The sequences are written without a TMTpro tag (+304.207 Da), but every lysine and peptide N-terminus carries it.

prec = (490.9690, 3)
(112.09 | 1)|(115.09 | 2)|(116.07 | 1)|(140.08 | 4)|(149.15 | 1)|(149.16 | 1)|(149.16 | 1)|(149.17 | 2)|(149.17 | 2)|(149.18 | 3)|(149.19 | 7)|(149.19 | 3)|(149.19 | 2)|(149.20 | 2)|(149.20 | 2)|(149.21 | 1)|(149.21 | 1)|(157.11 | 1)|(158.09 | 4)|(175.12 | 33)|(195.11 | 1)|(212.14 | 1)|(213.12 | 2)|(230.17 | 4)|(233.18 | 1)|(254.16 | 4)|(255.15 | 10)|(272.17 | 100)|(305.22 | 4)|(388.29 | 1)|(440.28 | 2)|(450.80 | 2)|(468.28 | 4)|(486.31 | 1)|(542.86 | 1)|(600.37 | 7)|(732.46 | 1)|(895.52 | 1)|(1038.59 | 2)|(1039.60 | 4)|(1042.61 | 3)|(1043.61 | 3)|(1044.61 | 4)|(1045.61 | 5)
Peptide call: YKALDPR
Certainty: very high, 99%
Elemental formula: C55[13C]14H113N13[15N]4O17 | Explained intensity: 72% | Bond coverage: 6 of 6 | Source protein: Transketolase (Tkt, P40142) | Protein positions: 58-64 | Species: Mus musculus | Precursor neutral mass: 1469.885 Da
Explained peaks:
(112.09 | 1) imm(R-NH3)|(115.09 | 2) none|(116.07 | 1) none|(140.08 | 4) none|(149.15 | 1) none|(149.16 | 1) none|(149.16 | 1) none|(149.17 | 2) none|(149.17 | 2) none|(149.18 | 3) none|(149.19 | 7) none|(149.19 | 3) none|(149.19 | 2) none|(149.20 | 2) none|(149.20 | 2) none|(149.21 | 1) none|(149.21 | 1) none|(157.11 | 1) y1-H2O|(158.09 | 4) y1-NH3|(175.12 | 33) y1|(195.11 | 1) none|(212.14 | 1) none|(213.12 | 2) none|(230.17 | 4) none|(233.18 | 1) none|(254.16 | 4) y2-H2O|(255.15 | 10) y2-NH3|(272.17 | 100) y2|(305.22 | 4) whole tag|(388.29 | 1) none|(440.28 | 2) a1|(450.80 | 2) b2++|(468.28 | 4) b1|(486.31 | 1) b3++|(542.86 | 1) b4++|(600.37 | 7) b5++|(732.46 | 1) KALD internal|(895.52 | 1) none|(1038.59 | 2) none|(1039.60 | 4) none|(1042.61 | 3) none|(1043.61 | 3) none|(1044.61 | 4) none|(1045.61 | 5) none

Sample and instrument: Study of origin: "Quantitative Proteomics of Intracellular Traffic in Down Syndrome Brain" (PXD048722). Species: Mus musculus. The sample: strain: Ts65Dn x B6C3F1 offspring; material: cerebral cortex synaptic fraction; extract: Triton-insoluble synaptic fraction. Proteins were cut into peptides with trypsin. The spectra were recorded on Orbitrap Fusion.